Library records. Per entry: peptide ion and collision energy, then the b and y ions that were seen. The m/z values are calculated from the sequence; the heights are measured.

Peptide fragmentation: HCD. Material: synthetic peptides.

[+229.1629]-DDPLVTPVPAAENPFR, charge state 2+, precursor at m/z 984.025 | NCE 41
175.119	13	y1+
345.197	33	b1+
419.240	12	y3+
460.224	100	b2+
533.283	17	y4+
557.277	15	b3+
662.326	2	y5+
670.361	23	b4+
733.363	2	y6+
769.429	12	b5+
804.400	1	y7+
870.477	5	b6+
901.453	9	y8+
967.530	1	b7+
1000.521	1	y9+
1066.598	2	b8+
1097.574	12	y10+
1198.621	5	y11+
1297.690	3	y12+
1507.827	12	y14+

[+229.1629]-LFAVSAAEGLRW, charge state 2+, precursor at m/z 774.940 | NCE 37
205.097	21	y1+
343.254	100	b1+
474.282	9	y3+
490.323	42	b2+
531.304	53	y4+
561.360	53	b3+
660.428	32	b4+
672.896	20	b11++
747.460	29	b5+
818.497	27	b6+
889.453	18	y8+
988.521	18	y9+
1018.577	19	b8+
1059.558	25	y10+
1075.599	17	b9+
1206.627	37	y11+

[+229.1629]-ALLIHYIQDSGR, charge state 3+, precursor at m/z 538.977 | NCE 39
175.119	8	y1+
232.140	3	y2+
301.207	11	b1+
319.172	45	y3+
389.263	48	b5++
414.291	41	b2+
434.199	9	y4+
470.795	10	b6++
488.236	9	y8++
527.375	100	b3+
562.258	28	y5+
640.460	93	b4+
648.879	2	b9++
675.342	45	y6+
777.518	6	b5+
838.405	41	y7+
975.464	7	y8+
1088.548	1	y9+